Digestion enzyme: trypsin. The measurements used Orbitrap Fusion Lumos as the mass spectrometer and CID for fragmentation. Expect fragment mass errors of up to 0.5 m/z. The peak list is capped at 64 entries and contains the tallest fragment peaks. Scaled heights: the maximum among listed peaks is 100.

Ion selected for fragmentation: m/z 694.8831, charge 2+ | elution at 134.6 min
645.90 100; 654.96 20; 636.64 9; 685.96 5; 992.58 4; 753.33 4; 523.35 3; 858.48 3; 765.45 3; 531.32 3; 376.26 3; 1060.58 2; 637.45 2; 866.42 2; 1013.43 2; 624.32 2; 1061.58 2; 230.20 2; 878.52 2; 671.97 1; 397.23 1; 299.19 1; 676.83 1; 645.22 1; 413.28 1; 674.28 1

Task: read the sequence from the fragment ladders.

Precursor: m/z 694.8831; charge: 2+; neutral mass: 1387.752 Da.

y ions, from the C-terminus, starting at water plus a proton (19.018):
y1 376.26: +357.24 = K(+229.16)
y2 523.35: +147.09 = F
y3 636.64: +113.29 = L/I
y4 765.45: +128.81 = E
y6 992.58: +227.13 = a gap, perhaps A + R, or L/I + N, or Q + V
Difference between MH+ and the last y ion: 396.18 = a stretch that the mass alone does not identify

In the b series, reading runs from the N-terminus and begins at a proton (1.007):
b ion 624.32: +623.31 = a stretch that the mass alone does not identify
b ion 753.33: +129.01 = E
b ion 866.42: +113.09 = L/I
(MH+ - H2O) less the final b ion: 504.33 = a gap, perhaps F + K(+229.16), or K(+229.16) + M(+15.99)

Result: {396.18}{227.13}ELFK[TMT6plex], incomplete where a mass is shown. Read L as L or I.

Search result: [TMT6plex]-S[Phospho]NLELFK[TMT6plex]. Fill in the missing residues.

396.18: [TMT6plex]-S[Phospho], 396.161 by calculation
227.13: NL, 227.127 by calculation
Its calculated mass is 1387.752 Da, and the precursor gives 1387.752.

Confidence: almost certain
Peak assignments:
* 376.26 = y1
* 523.35 = y2
* 636.64 = y3
* 765.45 = y4
* 992.58 = y6
* 624.32 = b3
* 753.33 = b4
* 866.42 = b5
* 413.28 = b2-H3PO4
* 645.90 = p-H3PO4++
* 685.96 = p-H2O++
* 637.45 = y3 iso1